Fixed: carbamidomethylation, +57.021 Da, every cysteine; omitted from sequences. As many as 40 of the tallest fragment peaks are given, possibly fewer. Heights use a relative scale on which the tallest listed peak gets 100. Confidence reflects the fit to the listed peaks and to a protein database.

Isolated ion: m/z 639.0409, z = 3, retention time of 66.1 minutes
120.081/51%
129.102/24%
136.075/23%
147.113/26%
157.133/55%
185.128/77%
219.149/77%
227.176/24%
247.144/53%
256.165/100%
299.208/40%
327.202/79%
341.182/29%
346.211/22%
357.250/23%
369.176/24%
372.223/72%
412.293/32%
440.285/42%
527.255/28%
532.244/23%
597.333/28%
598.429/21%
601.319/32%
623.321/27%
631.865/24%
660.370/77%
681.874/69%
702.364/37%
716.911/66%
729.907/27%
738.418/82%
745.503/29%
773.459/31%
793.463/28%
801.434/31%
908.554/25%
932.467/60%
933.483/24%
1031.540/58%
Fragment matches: 147.113 y_1 +K, 372.223 y_4 +PGA, 793.463 y_7 +HIK(carb), 681.874 y_13++, 738.418 y_14++ +L, 185.128 b_2 +LA, 256.165 b_3 +A, 327.202 b_4 +A, 440.285 b_5 +I, 129.102 y_1-H2O, 729.907 y_14-NH3++, 157.133 a_2, 299.208 a_4, 412.293 a_5
Rank 1: LAAAILGGVDQIHIK(carb)PGAK (weak, 40%); else other (weak, 60%)
Measured neutral mass: 1914.101 Da

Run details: Sample origin: Homo sapiens. Sample conditions: material: colon biopsy tissue; clinical group: severe ulcerative colitis; treatment: none (no infliximab history). Protease used: trypsin. MS2 spectra: HCD, acquired on Orbitrap Exploris 480.